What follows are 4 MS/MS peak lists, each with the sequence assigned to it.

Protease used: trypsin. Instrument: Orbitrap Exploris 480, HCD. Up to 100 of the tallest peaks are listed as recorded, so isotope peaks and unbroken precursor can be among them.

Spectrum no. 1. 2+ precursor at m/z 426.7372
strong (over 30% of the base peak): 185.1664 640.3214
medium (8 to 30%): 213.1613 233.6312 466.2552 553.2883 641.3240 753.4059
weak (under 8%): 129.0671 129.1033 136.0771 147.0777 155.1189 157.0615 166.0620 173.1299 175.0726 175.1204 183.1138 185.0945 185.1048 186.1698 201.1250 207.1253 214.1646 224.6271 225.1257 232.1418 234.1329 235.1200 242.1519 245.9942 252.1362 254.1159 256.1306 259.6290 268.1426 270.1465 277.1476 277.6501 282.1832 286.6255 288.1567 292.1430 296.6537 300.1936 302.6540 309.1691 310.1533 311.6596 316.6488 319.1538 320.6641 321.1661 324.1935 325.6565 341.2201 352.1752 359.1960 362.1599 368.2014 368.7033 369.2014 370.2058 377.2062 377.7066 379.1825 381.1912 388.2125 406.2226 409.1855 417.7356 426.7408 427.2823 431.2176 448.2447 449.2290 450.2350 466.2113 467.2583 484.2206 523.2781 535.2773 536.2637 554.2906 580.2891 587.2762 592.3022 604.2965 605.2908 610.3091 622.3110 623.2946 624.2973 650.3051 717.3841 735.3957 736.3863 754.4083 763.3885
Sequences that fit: {"VLSSPHGR": "99%"}
Error: -1.8 ppm; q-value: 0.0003
Peak annotations:
- 640.3214: y_6
- 185.1664: a_2
- 466.2552: y_4
- 641.3240: y_6+i
- 753.4059: y_7
- 213.1613: b_2
- 553.2883: y_5
- 233.6312: y_4(2+)
- 754.4083: y_7+i
- 277.1476: y_5(2+)
- 623.2946: y_6-NH3
- 232.1418: y_2
- 467.2583: y_4+i
- 320.6641: y_6(2+)
- 175.1204: y_1
- 622.3110: y_6-H2O
- 449.2290: y_4-NH3
- 369.2014: y_3
- 377.2062: y_7(2+)
- 554.2906: y_5+i
- 186.1698: a_2+i
- 282.1832: b_3-H2O
- 201.1250: LS internal
- 268.1426: y_5-H2O(2+)
- 300.1936: b_3
- 235.1200: PH internal
- 234.1329: y_4(2+)+i
- 270.1465: LSS-H2O internal
- 735.3957: y_7-H2O
- 377.7066: y_7(2+)+i
- 311.6596: y_6-H2O(2+)
- 352.1752: y_3-NH3
- 368.2014: y_7-H2O(2+)
- 624.2973: y_6-NH3+i
- 409.1855: SSPH internal
- 147.0777: SS-CO internal
- 214.1646: b_2+i
- 173.1299: LS-CO internal
- 175.0726: SS internal
- 277.6501: y_5(2+)+i
- 417.7356: prec-H2O(2+)
- 321.1661: y_6(2+)+i
- 535.2773: y_5-H2O
- 448.2447: y_4-H2O
- 207.1253: PH-CO internal
- 368.7033: y_7-H2O(2+)+i
- 426.7408: prec(2+)
- 157.0615: SS-H2O internal
- 370.2058: y_3+i
- 183.1138: LS-H2O internal
- 450.2350: y_4-NH3+i
- 292.1430: PHG internal
- 185.0945: SP internal
- 536.2637: y_5-NH3
- 288.1567: LSS internal

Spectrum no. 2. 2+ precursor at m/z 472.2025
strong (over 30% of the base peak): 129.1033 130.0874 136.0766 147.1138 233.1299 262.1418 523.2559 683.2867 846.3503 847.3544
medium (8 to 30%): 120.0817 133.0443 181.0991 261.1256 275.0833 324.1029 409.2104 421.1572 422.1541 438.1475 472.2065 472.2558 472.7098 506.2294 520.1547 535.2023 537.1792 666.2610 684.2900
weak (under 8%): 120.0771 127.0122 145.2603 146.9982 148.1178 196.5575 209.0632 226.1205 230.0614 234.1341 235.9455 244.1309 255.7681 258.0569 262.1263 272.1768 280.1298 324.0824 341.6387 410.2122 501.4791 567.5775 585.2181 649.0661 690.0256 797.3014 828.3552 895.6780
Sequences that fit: {"PYC[Carbamidomethyl]NFDK": "99%"}
Error: -0.1 ppm; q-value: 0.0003
Peak annotations:
- 233.1299: a_2
- 846.3503: y_6
- 683.2867: y_5
- 136.0766: immonium Y
- 129.1033: y_1-H2O
- 147.1138: y_1
- 130.0874: y_1-NH3
- 523.2559: y_4
- 847.3544: y_6+i
- 262.1418: y_2
- 409.2104: y_3
- 324.1029: YC[Carbamidomethyl] internal
- 120.0817: immonium F
- 275.0833: C[Carbamidomethyl]N internal
- 261.1256: b_2
- 684.2900: y_5+i
- 537.1792: C[Carbamidomethyl]NFD internal
- 421.1572: b_3
- 422.1541: C[Carbamidomethyl]NF internal
- 535.2023: b_4
- 472.2065: prec(2+)
- 666.2610: y_5-NH3
- 438.1475: YC[Carbamidomethyl]N internal
- 472.7098: prec(2+)+i
- 133.0443: immonium C(cam)
- 506.2294: y_4-NH3
- 585.2181: YC[Carbamidomethyl]NF internal
- 262.1263: b_2+i
- 234.1341: a_2+i
- 410.2122: y_3+i
- 797.3014: b_6
- 244.1309: y_2-H2O
- 148.1178: y_1+i

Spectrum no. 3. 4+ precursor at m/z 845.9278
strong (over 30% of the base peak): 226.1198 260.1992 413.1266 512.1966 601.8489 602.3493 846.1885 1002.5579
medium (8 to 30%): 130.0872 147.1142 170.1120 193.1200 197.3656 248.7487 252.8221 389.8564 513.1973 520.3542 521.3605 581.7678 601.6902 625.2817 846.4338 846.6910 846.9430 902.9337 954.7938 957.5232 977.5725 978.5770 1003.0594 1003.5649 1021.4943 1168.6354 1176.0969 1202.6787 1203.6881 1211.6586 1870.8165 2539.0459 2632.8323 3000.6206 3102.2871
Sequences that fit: {"DC[Carbamidomethyl]HVLTFSSSGSVSDHLVLHPQLATGN[Deamidated]FIIK": "85%"}
Error: -1.5 ppm; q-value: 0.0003
Peak annotations:
- 413.1266: b_3
- 512.1966: b_4
- 601.8489: y_11(2+)
- 1002.5579: y_18(2+)
- 602.3493: y_11(2+)+i
- 260.1992: y_2
- 226.1198: PQ internal
- 625.2817: b_5
- 1003.0594: y_18(2+)+i
- 1202.6787: y_11
- 977.5725: y_9
- 1003.5649: y_18(2+)+2i
- 147.1142: y_1
- 1021.4943: b_19(2+)
- 520.3542: y_4
- 978.5770: y_9+i
- 513.1973: b_4+i
- 1203.6881: y_11+i
- 130.0872: y_1-NH3

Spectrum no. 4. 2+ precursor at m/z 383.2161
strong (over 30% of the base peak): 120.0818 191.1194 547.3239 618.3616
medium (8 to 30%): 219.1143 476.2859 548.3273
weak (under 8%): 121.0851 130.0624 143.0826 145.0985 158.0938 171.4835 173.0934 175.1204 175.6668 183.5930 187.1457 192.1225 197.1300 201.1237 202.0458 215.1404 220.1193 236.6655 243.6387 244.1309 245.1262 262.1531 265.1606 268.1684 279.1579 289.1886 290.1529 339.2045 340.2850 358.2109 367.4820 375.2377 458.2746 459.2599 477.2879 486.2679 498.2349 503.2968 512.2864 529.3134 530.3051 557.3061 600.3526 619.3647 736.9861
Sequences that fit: {"FAATISR": "99%"}
Error: -0.6 ppm; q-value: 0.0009
Peak annotations:
- 120.0818: immonium F
- 547.3239: y_5
- 191.1194: a_2
- 618.3616: y_6
- 219.1143: b_2
- 476.2859: y_4
- 548.3273: y_5+i
- 245.1262: y_2-NH3
- 619.3647: y_6+i
- 375.2377: y_3
- 175.1204: y_1
- 529.3134: y_5-H2O
- 121.0851: immonium F+i
- 262.1531: y_2
- 600.3526: y_6-H2O
- 192.1225: a_2+i
- 477.2879: y_4+i
- 158.0938: y_1-NH3
- 358.2109: y_3-NH3
- 173.0934: AT internal
- 145.0985: AT-CO internal
- 187.1457: TI-CO internal
- 290.1529: b_3
- 458.2746: y_4-H2O
- 265.1606: y_5-H2O(2+)
- 143.0826: AA internal
- 220.1193: b_2+i
- 459.2599: y_4-NH3
- 244.1309: AAT internal
- 215.1404: TI internal
- 201.1237: IS internal
- 197.1300: TI-H2O internal